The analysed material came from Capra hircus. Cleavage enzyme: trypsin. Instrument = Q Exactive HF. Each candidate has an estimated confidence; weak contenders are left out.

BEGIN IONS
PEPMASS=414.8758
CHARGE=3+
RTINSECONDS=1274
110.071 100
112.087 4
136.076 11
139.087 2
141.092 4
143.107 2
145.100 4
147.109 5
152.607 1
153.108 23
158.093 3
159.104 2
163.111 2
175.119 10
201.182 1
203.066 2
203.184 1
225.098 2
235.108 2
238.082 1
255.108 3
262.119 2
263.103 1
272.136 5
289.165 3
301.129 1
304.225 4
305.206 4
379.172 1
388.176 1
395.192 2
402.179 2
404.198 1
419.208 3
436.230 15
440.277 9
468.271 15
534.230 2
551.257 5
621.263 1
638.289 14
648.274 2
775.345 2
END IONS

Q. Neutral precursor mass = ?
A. 1241.606 Da, i.e. (m/z − 1.00728) × 3.

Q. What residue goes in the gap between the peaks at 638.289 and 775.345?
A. Peak-to-peak difference 137.056; matches histidine (H), residue mass 137.059.

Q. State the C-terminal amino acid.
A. R = arginine.

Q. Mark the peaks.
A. 110.071 [Imm-H], 112.087 [Imm-R-17], 136.076 [Imm-Y], 158.093 [y1-17], 175.119 [y1], 203.066 [internal SD], 225.098 [internal HS], 235.108 [internal DF-28], 262.119 [internal FN], 263.103 [internal DF], 272.136 [y2-17], 289.165 [y2], 379.172 [y6-18^2], 388.176 [y6^2], 395.192 [b4-18^2], 404.198 [b4^2], 419.208 [y3-17], 436.230 [y3], 440.277 [a1], 468.271 [b1], 534.230 [y4-17], 551.257 [y4], 621.263 [y5-17], 638.289 [y5], 775.345 [y6]

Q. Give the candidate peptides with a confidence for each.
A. (+304.21)-YHSDFNR
Posterior probability: 99%
Other candidates: n/a